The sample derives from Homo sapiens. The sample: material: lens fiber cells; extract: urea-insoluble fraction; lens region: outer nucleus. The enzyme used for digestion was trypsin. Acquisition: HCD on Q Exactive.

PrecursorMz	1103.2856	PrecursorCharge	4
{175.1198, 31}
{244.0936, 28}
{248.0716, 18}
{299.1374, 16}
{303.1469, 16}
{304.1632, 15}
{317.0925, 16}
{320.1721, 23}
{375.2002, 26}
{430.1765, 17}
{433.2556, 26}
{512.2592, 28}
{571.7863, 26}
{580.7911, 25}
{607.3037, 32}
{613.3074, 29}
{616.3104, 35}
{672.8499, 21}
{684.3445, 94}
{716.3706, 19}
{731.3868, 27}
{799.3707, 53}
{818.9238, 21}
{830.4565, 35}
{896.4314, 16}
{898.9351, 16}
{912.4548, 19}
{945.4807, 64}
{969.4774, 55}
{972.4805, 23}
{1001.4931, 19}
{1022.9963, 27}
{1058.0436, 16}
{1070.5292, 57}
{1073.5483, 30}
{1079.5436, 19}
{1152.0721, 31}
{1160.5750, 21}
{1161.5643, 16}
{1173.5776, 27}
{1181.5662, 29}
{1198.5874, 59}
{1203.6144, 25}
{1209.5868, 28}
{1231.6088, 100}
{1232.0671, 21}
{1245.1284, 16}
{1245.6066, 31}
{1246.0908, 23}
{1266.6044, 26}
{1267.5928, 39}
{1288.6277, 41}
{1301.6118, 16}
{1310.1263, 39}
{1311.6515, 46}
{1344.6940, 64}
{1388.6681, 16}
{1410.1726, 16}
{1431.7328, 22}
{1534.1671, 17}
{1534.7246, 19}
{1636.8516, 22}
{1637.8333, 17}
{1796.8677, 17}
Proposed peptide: YRLPSNVDQSALSC[Carbamidomethyl]SLSADGMLTFC[Carbamidomethyl]GPK[Carbamyl]IQTGLDATHAER - 0.90
Modifications: carbamidomethylation on C14, carbamidomethylation on C25 and carbamylation on K28 | Precursor error: +6.7 ppm | Share of listed intensity explained: 80% | Cleavages seen: 31 of 39 | Protein: Alpha-crystallin A chain (CRYAA, P02489) | Protein positions: 118-157 | Taxon: Homo sapiens | Precursor neutral mass: 4409.113 Da | Order not shown by the fragments: Y1-R2, P4-N6, S15-L16, A18-D19, G20-M21, G26-K28
Peaks accounted for: 175.1198 -> y1, 244.0936 -> internal DQ, 248.0716 -> internal SC[Carbamidomethyl], 299.1374 -> internal PSN, 303.1469 -> b2-NH3, 304.1632 -> y2, 320.1721 -> b2, 375.2002 -> y3, 433.2556 -> b3, 512.2592 -> y4, 571.7863 -> b10-H2O^2+, 580.7911 -> b10^2+, 607.3037 -> b11-H2O^2+, 613.3074 -> y5, 616.3104 -> b11^2+, 672.8499 -> b12^2+, 684.3445 -> y6, 716.3706 -> b13^2+, 731.3868 -> b6, 799.3707 -> y7, 818.9238 -> y15^2+, 830.4565 -> b7, 896.4314 -> b16^2+, 898.9351 -> y16^2+, 912.4548 -> y8, 945.4807 -> b8, 969.4774 -> y9, 972.4805 -> y17^2+, 1022.9963 -> y18^2+, 1070.5292 -> y10, 1073.5483 -> b9, 1079.5436 -> y19^2+, 1160.5750 -> b10, 1173.5776 -> y21^2+, 1181.5662 -> y11-NH3, 1198.5874 -> y11, 1203.6144 -> a11, 1231.6088 -> b11, 1266.6044 -> y23^2+, 1301.6118 -> y24-NH3^2+, 1310.1263 -> y24^2+, 1311.6515 -> y12, 1344.6940 -> b12, 1410.1726 -> y26^2+, 1431.7328 -> b13, 1636.8516 -> y15, 1796.8677 -> y16